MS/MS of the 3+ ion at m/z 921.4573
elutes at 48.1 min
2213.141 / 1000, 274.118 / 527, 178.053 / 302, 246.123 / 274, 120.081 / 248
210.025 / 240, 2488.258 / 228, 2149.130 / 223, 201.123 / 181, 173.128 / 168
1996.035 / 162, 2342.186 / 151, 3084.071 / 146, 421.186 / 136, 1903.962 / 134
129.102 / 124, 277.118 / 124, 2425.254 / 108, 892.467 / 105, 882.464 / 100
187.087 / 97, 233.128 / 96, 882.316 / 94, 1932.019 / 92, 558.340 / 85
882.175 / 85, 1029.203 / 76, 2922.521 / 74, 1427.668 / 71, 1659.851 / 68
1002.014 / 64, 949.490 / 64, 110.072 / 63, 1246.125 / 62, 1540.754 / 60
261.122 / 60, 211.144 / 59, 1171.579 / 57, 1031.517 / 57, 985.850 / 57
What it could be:
#1 SWFEPLVEDM(+15.99)QRQWAGLVEKVQA | 0.90
Theoretical neutral mass: 2761.3534 Da
Error: -1.2 ppm
Cleavages seen: 6 of 22
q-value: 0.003
Organism: Homo sapiens
Observed mass: 2761.350 Da
Residues the ladder does not order: S1-W2, P5-L6, E8-D9, M10-A23
Fragment annotation: {"120.081": "immonium F", "211.144": "PL internal", "246.123": "a2", "274.118": "b2", "277.118": "FE internal", "421.186": "b3", "1002.014": "y17^2+", "1171.579": "y20^2+", "1659.851": "y14", "1903.962": "y16", "2149.130": "y19-CH4SO", "2213.141": "y19", "2342.186": "y20", "2425.254": "y21-CH4SO"}

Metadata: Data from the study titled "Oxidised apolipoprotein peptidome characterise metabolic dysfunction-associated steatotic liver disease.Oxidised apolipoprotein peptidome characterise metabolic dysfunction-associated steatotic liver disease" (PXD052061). The sample was obtained from Homo sapiens. Conditions of this sample: material: serum. Data were acquired on peptides that had not been treated with a protease. MS/MS acquired on Q Exactive.